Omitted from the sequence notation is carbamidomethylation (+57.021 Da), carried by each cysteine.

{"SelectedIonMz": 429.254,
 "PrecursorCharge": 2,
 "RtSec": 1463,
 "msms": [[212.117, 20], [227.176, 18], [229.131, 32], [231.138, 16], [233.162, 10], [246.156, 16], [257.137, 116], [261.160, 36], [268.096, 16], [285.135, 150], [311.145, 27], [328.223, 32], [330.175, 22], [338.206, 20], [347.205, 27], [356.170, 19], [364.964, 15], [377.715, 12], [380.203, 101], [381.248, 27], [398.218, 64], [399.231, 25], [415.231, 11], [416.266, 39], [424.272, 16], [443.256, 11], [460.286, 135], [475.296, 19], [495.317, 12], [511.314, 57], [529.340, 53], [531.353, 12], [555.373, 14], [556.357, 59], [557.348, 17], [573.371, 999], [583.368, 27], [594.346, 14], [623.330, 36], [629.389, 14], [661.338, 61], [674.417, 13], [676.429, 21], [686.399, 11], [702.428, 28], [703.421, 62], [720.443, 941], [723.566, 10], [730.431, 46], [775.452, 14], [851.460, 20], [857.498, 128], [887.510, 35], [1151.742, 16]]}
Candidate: HFLLTAR
Estimated confidence: 99%
Mods: none; Matched intensity: 78%; Cleavages seen: 5 of 6; Precursor neutral mass: 856.493 Da; Residues whose order the peaks leave open: A6-R7
Fragment ions:
y2: 246.156
y3: 347.205
y4: 460.286
y5: 573.371
y6: 720.443
b2: 285.135
b3: 398.218
y2-NH3: 229.131
y3-NH3: 330.175
y4-NH3: 443.256
y6-H2O: 702.428
y6-NH3: 703.421
b3-H2O: 380.203
b5-H2O: 594.346
a2: 257.137
prec: 857.498
internal LL: 227.176
internal FL: 261.160
internal LLT: 328.223

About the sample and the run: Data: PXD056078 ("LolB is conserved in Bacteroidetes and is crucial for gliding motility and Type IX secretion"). Sample organism: Flavobacterium johnsoniae. Peptides were produced with trypsin as the protease. The spectra were recorded on timsTOF Pro.